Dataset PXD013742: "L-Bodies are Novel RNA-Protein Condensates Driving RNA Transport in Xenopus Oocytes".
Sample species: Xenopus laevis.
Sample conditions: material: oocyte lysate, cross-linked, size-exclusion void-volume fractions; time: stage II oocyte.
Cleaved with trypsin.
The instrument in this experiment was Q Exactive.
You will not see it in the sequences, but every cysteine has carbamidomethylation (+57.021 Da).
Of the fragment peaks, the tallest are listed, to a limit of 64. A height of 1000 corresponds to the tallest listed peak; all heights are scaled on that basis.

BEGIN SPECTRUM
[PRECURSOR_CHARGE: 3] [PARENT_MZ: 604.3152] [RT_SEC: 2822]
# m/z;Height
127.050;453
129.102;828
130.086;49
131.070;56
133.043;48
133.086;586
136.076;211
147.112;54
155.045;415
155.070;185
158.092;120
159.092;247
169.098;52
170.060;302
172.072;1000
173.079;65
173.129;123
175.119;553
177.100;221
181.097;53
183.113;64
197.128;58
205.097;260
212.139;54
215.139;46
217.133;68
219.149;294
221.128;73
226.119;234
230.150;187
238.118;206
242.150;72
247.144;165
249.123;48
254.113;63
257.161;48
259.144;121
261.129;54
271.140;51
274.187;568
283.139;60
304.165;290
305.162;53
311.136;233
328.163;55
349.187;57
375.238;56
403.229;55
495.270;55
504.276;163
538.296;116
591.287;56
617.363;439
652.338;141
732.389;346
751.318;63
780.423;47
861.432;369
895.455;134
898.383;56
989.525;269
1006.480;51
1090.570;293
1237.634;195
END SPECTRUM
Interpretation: GNVGFVFTKEDLTEVR (firm, 99%)
Calculated monoisotopic mass: 1809.9261 Da; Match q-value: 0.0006; Precursor neutral mass: 1809.924 Da
Peaks accounted for:
155.045	b2-NH3
158.092	y1-NH3
172.072	b2
175.119	y1
197.128	internal-LT-H2O
205.097	internal-GF
212.139	internal-TK-H2O
215.139	internal-LT
219.149	internal-FV-CO
221.128	internal-FT-CO
230.150	internal-TK
247.144	internal-FV
249.123	internal-FT
254.113	b3-NH3
257.161	y2-NH3
271.140	b3
274.187	y2
304.165	internal-VGF
311.136	b4-NH3
328.163	b4
403.229	y3
495.270	y8²⁺
504.276	y4
617.363	y5
732.389	y6
861.432	y7
989.525	y8
1090.570	y9
1237.634	y10